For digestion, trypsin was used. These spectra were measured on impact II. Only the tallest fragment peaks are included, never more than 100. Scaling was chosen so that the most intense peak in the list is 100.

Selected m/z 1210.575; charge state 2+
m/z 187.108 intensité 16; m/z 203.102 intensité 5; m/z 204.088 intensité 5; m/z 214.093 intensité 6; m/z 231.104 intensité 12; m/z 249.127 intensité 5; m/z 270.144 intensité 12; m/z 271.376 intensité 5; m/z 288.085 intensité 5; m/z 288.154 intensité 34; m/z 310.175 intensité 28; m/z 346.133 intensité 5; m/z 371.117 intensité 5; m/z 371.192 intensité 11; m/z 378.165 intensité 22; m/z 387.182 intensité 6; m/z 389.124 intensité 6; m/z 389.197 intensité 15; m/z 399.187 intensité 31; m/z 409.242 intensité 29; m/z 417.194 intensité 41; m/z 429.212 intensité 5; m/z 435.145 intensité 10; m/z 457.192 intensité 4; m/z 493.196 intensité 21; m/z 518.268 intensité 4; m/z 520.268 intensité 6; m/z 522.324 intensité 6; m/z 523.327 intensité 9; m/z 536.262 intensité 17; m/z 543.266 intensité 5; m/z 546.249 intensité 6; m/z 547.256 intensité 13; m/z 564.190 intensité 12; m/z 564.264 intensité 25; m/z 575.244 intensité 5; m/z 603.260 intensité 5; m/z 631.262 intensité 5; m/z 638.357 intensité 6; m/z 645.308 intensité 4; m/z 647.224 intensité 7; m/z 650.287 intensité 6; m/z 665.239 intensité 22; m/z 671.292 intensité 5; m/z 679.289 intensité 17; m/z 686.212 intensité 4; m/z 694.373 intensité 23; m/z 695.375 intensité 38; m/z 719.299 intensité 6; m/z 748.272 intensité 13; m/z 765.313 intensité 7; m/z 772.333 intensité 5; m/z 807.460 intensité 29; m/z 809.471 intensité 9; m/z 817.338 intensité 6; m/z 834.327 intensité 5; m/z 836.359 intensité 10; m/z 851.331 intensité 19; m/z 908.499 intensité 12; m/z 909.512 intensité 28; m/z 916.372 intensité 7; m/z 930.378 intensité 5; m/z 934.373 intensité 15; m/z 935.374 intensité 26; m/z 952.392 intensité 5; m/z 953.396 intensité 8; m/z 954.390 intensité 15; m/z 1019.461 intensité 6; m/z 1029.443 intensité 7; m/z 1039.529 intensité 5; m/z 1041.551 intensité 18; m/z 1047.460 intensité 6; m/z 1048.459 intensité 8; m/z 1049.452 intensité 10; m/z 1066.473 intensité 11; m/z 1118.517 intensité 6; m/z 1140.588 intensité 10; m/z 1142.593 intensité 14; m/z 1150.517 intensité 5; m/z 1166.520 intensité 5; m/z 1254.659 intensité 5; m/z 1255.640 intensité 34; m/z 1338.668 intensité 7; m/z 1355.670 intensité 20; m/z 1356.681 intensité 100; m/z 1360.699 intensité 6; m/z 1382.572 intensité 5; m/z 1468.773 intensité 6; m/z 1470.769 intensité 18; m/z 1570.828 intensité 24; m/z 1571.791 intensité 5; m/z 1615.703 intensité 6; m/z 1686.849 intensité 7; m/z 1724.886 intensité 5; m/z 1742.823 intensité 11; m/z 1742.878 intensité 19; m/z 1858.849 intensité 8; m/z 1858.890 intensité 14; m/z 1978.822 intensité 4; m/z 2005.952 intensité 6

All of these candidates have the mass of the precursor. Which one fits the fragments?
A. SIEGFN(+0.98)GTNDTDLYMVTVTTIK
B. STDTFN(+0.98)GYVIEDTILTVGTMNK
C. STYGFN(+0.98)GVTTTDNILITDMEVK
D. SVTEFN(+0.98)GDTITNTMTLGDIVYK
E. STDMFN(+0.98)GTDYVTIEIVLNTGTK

SVTEFN(+0.98)GDTITNTMTLGDIVYK, labeled D. Matched b and y ions stand at 1 for A, 0 for B, 1 for C, 19 for D and 1 for E.

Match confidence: very high, 98%
Peak annotations:
m/z 417.194: b4
m/z 288.154: b3
m/z 399.187: b4-H2O
m/z 807.460: y7
m/z 409.242: y3
m/z 310.175: y2
m/z 935.374: b9-NH3
m/z 564.264: b5
m/z 694.373: y6
m/z 378.165: int TEF
m/z 1355.670: y12
m/z 851.331: b8
m/z 679.289: b6
m/z 187.108: b2
m/z 934.373: b9-H2O
m/z 270.144: b3-H2O
m/z 908.499: y8
m/z 1140.588: y10
m/z 435.145: int FN(+0.98)GD
m/z 1048.459: b10-NH3
m/z 1338.668: y12-NH3
m/z 1047.460: b10-H2O
m/z 546.249: b5-H2O
m/z 719.299: b7-NH3
m/z 522.324: y4
m/z 1468.773: y13
m/z 1039.529: y9
m/z 834.327: b8-NH3
m/z 1166.520: b11
m/z 1254.659: y11
m/z 952.392: b9